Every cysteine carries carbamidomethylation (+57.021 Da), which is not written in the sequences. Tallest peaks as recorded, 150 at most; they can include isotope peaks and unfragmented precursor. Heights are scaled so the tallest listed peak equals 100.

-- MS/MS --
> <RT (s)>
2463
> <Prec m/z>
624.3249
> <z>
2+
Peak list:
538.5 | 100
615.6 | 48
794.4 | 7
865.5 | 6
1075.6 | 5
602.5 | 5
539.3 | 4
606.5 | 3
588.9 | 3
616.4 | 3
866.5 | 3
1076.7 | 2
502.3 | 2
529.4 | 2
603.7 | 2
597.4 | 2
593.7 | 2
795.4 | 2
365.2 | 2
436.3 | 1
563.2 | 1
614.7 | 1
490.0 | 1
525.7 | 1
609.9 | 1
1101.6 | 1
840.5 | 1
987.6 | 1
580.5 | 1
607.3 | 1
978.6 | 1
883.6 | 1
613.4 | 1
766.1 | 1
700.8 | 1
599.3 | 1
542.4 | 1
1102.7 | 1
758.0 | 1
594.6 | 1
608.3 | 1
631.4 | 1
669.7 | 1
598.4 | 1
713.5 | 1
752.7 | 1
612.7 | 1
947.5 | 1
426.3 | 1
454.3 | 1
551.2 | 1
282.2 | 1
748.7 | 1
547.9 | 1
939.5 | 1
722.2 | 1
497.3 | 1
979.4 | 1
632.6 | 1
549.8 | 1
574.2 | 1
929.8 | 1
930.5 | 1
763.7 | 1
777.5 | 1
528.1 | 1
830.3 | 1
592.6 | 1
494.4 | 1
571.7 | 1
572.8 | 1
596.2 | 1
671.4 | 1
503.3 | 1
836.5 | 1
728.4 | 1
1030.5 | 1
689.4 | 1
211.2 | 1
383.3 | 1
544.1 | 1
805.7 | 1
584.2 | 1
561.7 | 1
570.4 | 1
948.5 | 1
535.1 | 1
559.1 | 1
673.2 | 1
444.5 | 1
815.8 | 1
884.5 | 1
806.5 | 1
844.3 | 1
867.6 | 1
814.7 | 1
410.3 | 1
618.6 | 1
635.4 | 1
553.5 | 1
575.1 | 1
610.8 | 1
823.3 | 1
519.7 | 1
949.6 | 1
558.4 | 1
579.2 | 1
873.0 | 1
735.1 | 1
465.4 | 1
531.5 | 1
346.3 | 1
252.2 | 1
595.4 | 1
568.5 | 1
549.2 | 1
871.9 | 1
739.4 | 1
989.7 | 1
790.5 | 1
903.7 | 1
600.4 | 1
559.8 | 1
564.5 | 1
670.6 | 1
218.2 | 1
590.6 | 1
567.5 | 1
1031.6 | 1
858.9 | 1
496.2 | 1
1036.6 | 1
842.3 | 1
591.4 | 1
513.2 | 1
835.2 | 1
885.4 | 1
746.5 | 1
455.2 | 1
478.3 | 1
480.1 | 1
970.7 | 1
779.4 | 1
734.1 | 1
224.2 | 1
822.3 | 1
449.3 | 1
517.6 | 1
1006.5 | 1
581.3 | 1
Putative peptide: ATPLAYEHFAK
Probability: 99%
Other possibilities: none in contention
Modifications: none
Chemical formula: C59H86N14O16
Error: +0.5 ppm
Cleavages seen: 4 of 10
Protein: Holliday junction branch migration complex subunit RuvB (ruvB, A6QHI3)
Location: 318-328
Species: Staphylococcus aureus
Measured neutral mass: 1246.635 Da
Order not shown by the fragments: P3-A5, Y6-E7, H8-K11
Fragment ions: [(538.5, "y9++"), (615.6, "precursor-H2O++"), (794.4, "y6"), (1075.6, "y9"), (588.9, "y10++"), (1076.7, "y9 M+1"), (502.3, "y4"), (529.4, "y9-H2O++"), (795.4, "y6 M+1"), (503.3, "y4 M+1")]

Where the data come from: The sample was sourced from Staphylococcus aureus subsp. aureus str. Newman. Experimental condition: strain: Newman; material: cells; medium: chemically defined medium without methionine; treatment: methionine addition after methionine deprivation; dose: 10 mM methionine; time: 240 min after methionine addition; method: Orbitrap Elite, label-free. Digestion enzyme: trypsin. Precursors were fragmented using CID. Fragments were measured at unit resolution, so match them within 0.5 m/z.